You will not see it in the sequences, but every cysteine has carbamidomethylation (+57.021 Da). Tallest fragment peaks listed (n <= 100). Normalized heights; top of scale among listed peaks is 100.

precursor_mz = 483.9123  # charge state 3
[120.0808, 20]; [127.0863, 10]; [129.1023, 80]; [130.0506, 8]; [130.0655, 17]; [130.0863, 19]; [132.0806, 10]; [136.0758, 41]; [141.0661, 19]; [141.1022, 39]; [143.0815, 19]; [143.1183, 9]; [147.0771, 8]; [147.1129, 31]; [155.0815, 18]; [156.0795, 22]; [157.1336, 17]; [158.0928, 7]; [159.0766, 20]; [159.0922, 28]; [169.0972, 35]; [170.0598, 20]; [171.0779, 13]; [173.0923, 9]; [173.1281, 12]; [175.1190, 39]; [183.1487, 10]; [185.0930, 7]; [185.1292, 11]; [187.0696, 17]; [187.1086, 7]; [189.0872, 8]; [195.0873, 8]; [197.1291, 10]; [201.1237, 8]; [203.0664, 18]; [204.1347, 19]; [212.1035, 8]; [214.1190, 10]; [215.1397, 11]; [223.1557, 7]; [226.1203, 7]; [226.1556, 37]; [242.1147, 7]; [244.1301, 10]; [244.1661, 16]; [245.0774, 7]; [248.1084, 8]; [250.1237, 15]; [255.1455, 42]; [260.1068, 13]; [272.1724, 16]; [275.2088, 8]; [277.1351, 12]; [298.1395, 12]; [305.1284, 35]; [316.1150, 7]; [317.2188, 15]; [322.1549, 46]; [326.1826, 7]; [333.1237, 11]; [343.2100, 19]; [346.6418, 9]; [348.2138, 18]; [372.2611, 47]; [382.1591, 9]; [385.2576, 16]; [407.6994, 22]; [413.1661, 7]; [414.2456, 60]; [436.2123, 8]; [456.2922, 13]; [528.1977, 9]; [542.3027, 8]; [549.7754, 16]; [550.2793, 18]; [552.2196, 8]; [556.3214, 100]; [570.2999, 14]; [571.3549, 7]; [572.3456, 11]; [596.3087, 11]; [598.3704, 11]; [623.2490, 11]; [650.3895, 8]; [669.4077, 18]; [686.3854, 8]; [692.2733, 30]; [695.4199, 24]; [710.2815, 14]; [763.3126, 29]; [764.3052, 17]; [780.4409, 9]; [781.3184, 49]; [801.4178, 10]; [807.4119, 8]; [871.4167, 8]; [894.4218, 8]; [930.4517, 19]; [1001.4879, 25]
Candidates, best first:
1. GHQNDASAIAAAAPR (0.99)
Modifications: none
Formula: C59H96N22O21
Monoisotopic mass: 1448.7120 Da
Intensity explained: 28%
Bonds covered: 10 of 14
Precursor neutral mass: 1448.715 Da
Order not shown by the fragments: G1-H2, Q3-D5
Fragment ions: {"y1-17": 158.09, "y1": 175.12, "b2": 195.09, "int(AAA)": 214.12, "y2-17": 255.15, "y2": 272.17, "y3-17": 326.18, "y3": 343.21, "b7-18^2+": 346.64, "b8-18^2+": 382.16, "y4": 414.25, "b5": 552.22, "y6": 556.32, "b6": 623.25, "y7": 669.41, "b7-18": 692.27, "b7": 710.28, "b8-18": 763.31, "b8-17": 764.31, "b8": 781.32, "b9": 894.42}

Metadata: Material from Sporothrix sp. was analysed. Extracellular vesicles were isolated from two sporotrichosis agents, Sporothrix brasiliensis and Sporothrix schenckii, grown on solid medium, and their protein cargo was characterised by label-free proteomics to find shared and species-specific components. Three biological replicates per species were run, mostly in technical duplicate. EVs lyophilized, bead-lysed in 8 M urea, reduced (DTT), alkylated (iodoacetamide), trypsin-digested, stage-tip desalted; nanoLC C18 90-min gradient on Orbitrap Exploris 480, DDA with HCD. Cleavage enzyme: trypsin. MS instrument: Orbitrap Exploris 480 | fragmentation: HCD.